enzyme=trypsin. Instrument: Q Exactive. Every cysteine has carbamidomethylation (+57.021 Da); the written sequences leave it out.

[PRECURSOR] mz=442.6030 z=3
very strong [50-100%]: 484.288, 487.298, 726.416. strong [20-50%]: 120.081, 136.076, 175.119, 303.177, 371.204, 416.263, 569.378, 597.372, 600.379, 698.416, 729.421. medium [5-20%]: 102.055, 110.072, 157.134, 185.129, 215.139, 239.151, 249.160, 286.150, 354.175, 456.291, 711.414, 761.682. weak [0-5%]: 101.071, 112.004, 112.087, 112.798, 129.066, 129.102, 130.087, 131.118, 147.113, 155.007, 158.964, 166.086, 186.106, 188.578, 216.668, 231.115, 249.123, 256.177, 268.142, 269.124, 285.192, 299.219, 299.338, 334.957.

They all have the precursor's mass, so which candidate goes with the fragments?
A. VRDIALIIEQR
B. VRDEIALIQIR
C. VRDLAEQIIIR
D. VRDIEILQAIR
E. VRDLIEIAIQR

Answer: E, VRDLIEIAIQR. Series b and y, matched ions: 6 for A, 5 for B, 5 for C, 8 for D and 12 for E.

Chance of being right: 0.99
Annotated peaks:
101.071: Q immonium
102.055: E immonium
112.087: R-NH3 immonium
157.134: internal IA-CO
175.119: y1
185.129: internal IA
186.106: b3^2
239.151: b2-NH3
256.177: b2
286.150: y2-NH3
303.177: y2
354.175: b3-NH3
371.204: b3
416.263: y3
456.291: a4
484.288: b4
487.298: y4
569.378: a5
597.372: b5
600.379: y5
698.416: a6
711.414: y6-H2O
726.416: b6
729.421: y6